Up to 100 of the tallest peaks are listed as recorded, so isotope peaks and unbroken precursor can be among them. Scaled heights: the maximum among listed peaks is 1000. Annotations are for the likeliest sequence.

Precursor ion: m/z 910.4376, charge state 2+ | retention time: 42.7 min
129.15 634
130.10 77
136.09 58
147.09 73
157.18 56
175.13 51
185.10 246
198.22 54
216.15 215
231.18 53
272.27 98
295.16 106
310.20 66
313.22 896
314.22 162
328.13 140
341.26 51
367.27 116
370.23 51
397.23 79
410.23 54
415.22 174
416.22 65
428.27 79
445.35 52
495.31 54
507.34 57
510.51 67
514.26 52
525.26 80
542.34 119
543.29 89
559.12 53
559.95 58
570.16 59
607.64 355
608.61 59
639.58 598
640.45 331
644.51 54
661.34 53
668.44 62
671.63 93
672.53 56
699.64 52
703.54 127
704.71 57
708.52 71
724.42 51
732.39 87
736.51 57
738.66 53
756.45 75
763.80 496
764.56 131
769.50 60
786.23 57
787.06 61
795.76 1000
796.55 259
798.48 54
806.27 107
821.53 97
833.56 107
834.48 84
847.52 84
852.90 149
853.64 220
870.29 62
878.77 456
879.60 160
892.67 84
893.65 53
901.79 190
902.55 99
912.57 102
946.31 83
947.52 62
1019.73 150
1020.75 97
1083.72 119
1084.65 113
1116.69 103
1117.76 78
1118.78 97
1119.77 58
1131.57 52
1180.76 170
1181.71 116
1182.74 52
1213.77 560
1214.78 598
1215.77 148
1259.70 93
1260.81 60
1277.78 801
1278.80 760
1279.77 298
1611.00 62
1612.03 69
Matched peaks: 147.09: y1 | 367.27: y3 | 514.26: y4 | 661.34: y5 | 732.39: y6 | 833.56: y7 | 1083.72: y9 | 542.34: y9 2+ | 1180.76: y10 | 1277.78: y11 | 639.58: y11 2+ | 703.54: y12 2+ | 795.76: y14 2+ | 852.90: y15 2+ | 231.18: b2 | 328.13: b3 | 415.22: b4 | 129.15: y1-H2O | 644.51: y5-NH3 | 1259.70: y11-H2O | 397.23: b4-H2O | 525.26: b5-H2O | 901.79: precursor-H2O 2+ | 136.09: imm Y | 416.22: b4 isotope | 1181.71: y10 isotope | 1278.80: y11 isotope
Suggested sequence: DDPSKPPHLTAFM[Oxidation]GYK
Assignment confidence: 99%
Theoretical neutral mass: 1818.8611 Da
Precursor mass error: -0.2 ppm
Matched intensity: 39%
Bond coverage: 13 of 15
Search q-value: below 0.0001
From protein: Ribosomal protein RPL3 (RPL3, A0A125YQV2)
Organism: Toxoplasma gondii
Neutral mass: 1818.861 Da
Order taken from the database: H8-L9, G14-Y15

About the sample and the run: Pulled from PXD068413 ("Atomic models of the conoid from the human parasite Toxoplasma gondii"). Source species: Toxoplasma gondii. Digest: trypsin. MS/MS acquired on Orbitrap Eclipse. Fragment m/z values are accurate only to about 0.5.